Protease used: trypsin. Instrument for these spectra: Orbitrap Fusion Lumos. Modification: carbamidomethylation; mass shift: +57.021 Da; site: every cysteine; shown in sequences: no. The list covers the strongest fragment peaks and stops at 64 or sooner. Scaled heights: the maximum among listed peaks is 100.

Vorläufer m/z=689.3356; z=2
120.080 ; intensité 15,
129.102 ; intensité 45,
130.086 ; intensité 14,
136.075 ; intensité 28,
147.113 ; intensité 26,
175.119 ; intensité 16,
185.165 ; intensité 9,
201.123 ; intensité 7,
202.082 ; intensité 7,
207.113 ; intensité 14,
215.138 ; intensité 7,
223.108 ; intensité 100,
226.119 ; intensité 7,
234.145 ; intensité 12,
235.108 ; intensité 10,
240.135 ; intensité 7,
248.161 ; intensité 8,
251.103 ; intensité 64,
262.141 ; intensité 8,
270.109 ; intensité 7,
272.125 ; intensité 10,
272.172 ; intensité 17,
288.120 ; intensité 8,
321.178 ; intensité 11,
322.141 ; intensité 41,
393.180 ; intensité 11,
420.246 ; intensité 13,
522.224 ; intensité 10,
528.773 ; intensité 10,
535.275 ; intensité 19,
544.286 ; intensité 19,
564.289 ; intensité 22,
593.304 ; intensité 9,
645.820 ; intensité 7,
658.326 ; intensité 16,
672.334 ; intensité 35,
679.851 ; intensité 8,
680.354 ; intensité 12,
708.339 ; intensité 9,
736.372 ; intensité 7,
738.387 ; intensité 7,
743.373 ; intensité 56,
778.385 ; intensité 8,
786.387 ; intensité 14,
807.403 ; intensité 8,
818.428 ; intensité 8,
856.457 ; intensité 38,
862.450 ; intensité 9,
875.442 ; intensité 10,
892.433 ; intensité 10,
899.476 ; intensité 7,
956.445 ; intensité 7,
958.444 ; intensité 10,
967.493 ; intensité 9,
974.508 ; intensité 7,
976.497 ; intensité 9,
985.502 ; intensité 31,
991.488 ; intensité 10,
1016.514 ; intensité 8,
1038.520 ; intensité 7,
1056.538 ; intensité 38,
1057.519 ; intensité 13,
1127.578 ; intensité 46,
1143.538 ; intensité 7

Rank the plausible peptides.
SYAAEIAHN[+0.9840]VSSK - 99%

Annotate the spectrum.
129.10 is y1-H2O, 130.09 is y1-NH3, 136.08 is Y immonium, 147.11 is y1, 207.11 is internal YA-CO, 223.11 is a2, 234.15 is y2, 235.11 is internal YA, 251.10 is b2, 272.13 is internal AAE, 321.18 is y3, 322.14 is b3, 393.18 is b4, 420.25 is y4, 522.22 is b5, 528.77 is y10^2+, 535.28 is y5, 564.29 is y11^2+, 645.82 is y12^2+, 672.33 is y6, 743.37 is y7, 856.46 is y8, 958.44 is b9, 967.49 is y9-H2O, 985.50 is y9, 1038.52 is y10-H2O, 1056.54 is y10, 1127.58 is y11

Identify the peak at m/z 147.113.
The signal at m/z 147.113 corresponds to y1, namely the last residue (K), charge 1+.